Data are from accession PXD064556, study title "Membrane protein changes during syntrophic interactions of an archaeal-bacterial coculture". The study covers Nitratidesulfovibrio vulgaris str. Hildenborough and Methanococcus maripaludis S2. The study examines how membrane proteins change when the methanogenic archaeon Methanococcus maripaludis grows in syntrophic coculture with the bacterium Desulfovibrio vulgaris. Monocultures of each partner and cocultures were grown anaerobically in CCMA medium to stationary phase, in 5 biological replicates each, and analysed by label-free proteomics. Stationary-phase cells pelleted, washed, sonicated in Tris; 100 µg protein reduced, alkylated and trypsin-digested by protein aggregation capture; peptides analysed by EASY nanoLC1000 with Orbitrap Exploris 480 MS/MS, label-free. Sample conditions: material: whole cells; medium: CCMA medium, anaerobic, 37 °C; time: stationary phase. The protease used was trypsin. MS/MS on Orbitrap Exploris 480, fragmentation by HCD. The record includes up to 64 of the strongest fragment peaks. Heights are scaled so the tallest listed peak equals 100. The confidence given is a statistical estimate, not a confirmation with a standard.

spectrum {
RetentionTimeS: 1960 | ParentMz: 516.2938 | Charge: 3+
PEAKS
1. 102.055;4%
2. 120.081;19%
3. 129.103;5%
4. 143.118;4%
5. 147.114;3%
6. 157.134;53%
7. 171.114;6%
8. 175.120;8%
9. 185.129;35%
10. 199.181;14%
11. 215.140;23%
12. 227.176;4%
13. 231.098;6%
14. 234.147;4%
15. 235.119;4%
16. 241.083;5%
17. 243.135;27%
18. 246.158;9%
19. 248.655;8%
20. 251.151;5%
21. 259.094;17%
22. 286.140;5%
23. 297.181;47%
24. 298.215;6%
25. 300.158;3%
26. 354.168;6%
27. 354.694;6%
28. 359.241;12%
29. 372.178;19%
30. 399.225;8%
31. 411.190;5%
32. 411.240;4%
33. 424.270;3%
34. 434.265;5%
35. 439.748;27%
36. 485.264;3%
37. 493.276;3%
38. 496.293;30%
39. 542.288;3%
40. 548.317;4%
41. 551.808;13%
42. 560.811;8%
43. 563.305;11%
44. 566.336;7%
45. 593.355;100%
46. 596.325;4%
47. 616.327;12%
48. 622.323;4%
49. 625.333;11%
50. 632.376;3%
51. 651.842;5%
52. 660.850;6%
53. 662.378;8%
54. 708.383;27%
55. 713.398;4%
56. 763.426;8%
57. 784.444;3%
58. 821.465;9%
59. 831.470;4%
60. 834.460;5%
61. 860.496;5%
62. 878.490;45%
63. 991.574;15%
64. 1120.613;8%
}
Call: ALIEELGLDPHLAR, secure, 99%
Error: +5.2 ppm
Matched intensity: 80%
Bond coverage: 12 of 13
Peak annotations: immonium E 102.055, int(LG-CO) 143.118, a2 157.134, int(LG) 171.114, y1 175.120, b2 185.129, int(LI-CO) 199.181, int(IE-CO) 215.140, int(LI) 227.176, int(EE-CO) 231.098, int(PH) 235.119, int(EE-H2O) 241.083, int(IE) 243.135, y2 246.158, y4 2+ 248.655, int(HL) 251.151, int(EE) 259.094, int(GLD) 286.140, y5 2+ 297.181, b3 298.215, int(ELG) 300.158, int(IEE-H2O) 354.168, y6 2+ 354.694, y3 359.241, int(IEE) 372.178, int(LGLD) 399.225, y7 2+ 411.240, y8 2+ 439.748, int(LIEE) 485.264, y10-H2O 2+ 551.808, y10 2+ 560.811, y5 593.355, y11-H2O 2+ 616.327, y11 2+ 625.333, y6 708.383, y7 821.465, y8 878.490, y9 991.574, y10 1120.613